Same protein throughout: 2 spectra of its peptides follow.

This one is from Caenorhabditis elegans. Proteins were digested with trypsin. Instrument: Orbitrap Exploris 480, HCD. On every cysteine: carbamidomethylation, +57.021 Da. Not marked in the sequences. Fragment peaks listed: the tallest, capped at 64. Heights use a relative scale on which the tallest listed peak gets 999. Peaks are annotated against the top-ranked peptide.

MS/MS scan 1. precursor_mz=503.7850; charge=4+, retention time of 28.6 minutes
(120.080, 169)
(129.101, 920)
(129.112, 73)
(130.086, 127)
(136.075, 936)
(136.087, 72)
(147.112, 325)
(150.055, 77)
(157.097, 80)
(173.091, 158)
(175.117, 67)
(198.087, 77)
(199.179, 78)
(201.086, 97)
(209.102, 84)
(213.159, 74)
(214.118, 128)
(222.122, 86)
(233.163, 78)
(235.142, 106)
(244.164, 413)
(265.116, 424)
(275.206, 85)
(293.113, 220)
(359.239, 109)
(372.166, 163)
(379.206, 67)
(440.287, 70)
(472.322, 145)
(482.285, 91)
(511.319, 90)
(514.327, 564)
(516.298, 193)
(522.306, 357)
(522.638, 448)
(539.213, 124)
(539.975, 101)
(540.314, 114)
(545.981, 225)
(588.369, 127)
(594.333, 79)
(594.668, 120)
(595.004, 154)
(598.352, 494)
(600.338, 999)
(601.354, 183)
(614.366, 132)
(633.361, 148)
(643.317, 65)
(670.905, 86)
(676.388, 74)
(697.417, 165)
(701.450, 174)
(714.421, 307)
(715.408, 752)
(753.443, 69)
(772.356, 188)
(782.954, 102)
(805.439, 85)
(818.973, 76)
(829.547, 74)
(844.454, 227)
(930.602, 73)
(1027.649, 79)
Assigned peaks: y_1+ (147.112), y_2+ (275.206), y_5+ (588.369), y_6+ (701.450), y_7+ (829.547), y_8+ (930.602), y_9+ (1027.649), y_9++ (514.327), y_11++ (614.366), y_12++ (670.905), y_13++ (714.421), y_14++ (782.954), y_14+++ (522.306), y_15+++ (545.981), y_16+++ (600.338), y_17+++ (633.361), b_3+ (214.118), y_1-H2O+ (129.101), y_1-NH3+ (130.086), int(YAH) (372.166), int(PTKL) (440.287), immonium Y (136.075), y_14+++ isotope (522.638)
Best hit: GGVYAHSIAEPTKLEALKK [firm]

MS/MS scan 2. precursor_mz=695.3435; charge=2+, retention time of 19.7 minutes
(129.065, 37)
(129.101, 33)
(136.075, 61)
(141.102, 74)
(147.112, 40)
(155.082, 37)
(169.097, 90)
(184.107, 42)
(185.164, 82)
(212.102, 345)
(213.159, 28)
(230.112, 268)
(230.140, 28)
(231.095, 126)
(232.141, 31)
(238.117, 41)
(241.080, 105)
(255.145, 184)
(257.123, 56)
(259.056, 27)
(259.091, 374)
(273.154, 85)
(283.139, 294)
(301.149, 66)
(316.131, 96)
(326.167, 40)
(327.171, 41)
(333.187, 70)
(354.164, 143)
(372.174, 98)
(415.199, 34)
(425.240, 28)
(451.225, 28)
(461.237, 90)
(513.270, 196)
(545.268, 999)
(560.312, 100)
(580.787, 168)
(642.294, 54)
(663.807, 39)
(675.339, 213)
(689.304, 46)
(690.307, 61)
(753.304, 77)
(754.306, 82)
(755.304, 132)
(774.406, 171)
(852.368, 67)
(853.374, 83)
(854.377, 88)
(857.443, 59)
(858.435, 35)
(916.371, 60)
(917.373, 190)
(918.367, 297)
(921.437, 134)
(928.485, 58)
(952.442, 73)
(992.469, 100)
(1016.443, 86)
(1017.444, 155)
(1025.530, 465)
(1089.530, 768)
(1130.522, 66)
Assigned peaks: y_2+ (232.141), y_3+ (333.187), y_5+ (560.312), y_6+ (675.339), y_7+ (774.406), y_8+ (921.437), y_9+ (992.469), y_10+ (1089.530), y_10++ (545.268), y_11++ (580.787), b_2+ (129.065), b_3+ (230.112), b_4+ (301.149), y_8-CH4SO+ (857.443), y_9-CH4SO+ (928.485), y_10-CH4SO+ (1025.530), y_10-CH4SO++ (513.270), b_3-H2O+ (212.102), b_4-H2O+ (283.139), b_6-H2O+ (451.225), a_4+ (273.154), int(AP-CO) (141.102), int(AP) (169.097), int(PAM[+15.9949]) (316.131), int(PAM[+15.9949]V) (415.199)
Best hit: AGTAPAM[+15.9949]VDVQTGR [firm]

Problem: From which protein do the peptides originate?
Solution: Pre-mRNA-splicing factor SLU7 (sluh-7, Q21278).

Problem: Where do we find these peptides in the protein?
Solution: AGTAPAMVDVQTGR (41-54), GGVYAHSIAEPTKLEALKK (313-331).

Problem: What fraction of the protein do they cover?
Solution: Of the 647 residues in the protein, the peptides cover 33, or 5%.